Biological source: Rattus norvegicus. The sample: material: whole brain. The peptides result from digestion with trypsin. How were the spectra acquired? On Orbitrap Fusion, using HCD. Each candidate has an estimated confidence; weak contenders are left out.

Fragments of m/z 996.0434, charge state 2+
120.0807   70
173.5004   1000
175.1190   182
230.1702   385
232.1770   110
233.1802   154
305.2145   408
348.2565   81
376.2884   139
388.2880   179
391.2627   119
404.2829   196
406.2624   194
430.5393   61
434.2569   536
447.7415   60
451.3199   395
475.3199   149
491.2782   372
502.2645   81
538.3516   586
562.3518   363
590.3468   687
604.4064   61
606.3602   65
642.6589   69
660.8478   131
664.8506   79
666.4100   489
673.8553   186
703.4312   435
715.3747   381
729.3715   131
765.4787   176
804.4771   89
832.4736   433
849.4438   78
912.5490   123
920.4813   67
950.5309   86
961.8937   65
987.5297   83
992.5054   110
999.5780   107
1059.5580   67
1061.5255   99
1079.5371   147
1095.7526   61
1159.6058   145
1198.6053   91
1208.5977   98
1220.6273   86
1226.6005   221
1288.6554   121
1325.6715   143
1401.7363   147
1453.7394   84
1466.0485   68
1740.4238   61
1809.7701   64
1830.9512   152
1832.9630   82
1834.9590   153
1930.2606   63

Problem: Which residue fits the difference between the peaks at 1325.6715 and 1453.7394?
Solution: A difference of 128.0679 is observed; it matches glutamine (Q), residue mass 128.0586.

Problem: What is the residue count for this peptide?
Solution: Residues: 12.

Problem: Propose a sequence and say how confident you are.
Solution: [TMTpro]-EGVIEC[Carbamidomethyl]SFVQSK[TMTpro]
Certainty: 0.99

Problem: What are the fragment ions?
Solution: [(120.0807, "imm. F"), (305.2145, "intact tag"), (406.2624, "a1"), (434.2569, "b1"), (451.3199, "y1"), (491.2782, "b2"), (538.3516, "y2"), (562.3518, "a3"), (590.3468, "b3"), (666.4100, "y3"), (703.4312, "b4"), (765.4787, "y4"), (804.4771, "a5"), (832.4736, "b5"), (912.5490, "y5"), (987.5297, "precursor-17(2+)"), (992.5054, "b6"), (999.5780, "y6"), (1061.5255, "b7-18"), (1079.5371, "b7"), (1159.6058, "y7"), (1198.6053, "a8"), (1208.5977, "b8-18"), (1226.6005, "b8"), (1288.6554, "y8"), (1325.6715, "b9"), (1401.7363, "y9"), (1453.7394, "b10")]

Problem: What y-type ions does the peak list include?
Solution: y1, y2, y3, y4, y5, y6, y7, y8 and y9.